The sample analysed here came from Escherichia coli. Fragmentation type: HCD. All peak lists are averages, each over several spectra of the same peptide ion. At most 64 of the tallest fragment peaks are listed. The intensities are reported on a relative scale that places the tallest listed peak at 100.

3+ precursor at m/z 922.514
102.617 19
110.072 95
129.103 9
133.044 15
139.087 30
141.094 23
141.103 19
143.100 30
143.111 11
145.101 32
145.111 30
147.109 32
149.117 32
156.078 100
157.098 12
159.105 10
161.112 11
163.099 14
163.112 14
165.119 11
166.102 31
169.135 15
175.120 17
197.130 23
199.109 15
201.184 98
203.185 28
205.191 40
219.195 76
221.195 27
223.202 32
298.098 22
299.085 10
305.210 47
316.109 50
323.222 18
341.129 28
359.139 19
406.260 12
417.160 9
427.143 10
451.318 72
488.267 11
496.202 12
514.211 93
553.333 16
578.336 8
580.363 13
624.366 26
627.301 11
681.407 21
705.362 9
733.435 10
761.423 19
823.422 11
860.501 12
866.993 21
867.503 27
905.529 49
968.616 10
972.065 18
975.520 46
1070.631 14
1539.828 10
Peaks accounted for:
110.07 → immonium H
133.04 → immonium C(cam)
156.08 → y1
298.10 → y2-H2O
305.21 → tag ion
316.11 → y2
341.13 → internal-PTC[Carbamidomethyl]-H2O
359.14 → internal-PTC[Carbamidomethyl]
406.26 → b1
417.16 → y3
488.27 → b6(2+)
496.20 → y4-H2O
514.21 → y4
553.33 → b2
624.37 → b3
627.30 → y5
733.44 → a4
761.42 → b4
823.42 → y7
860.50 → b5
866.99 → b10(2+)
867.50 → b10(2+) isotope
968.62 → internal-PVK[iTRAQ8plex]EPI
972.07 → b12(2+)
975.52 → b6
What it could be:
  [iTRAQ8plex]-TFAHVDPVK[iTRAQ8plex]EPIPVIPTC[Carbamidomethyl]H 99%
PTMs: an iTRAQ 8-plex tag on the N-terminus, an iTRAQ 8-plex tag on K9 and carbamidomethylation on C18
Monoisotopic mass: 2764.5196 Da
Explained intensity: 43%
From protein: Succinate dehydrogenase flavoprotein subunit (sdhA, P0AC41)
Taxon: Escherichia coli
Order not shown by the fragments: P7-E10, P11-I12, P13-V14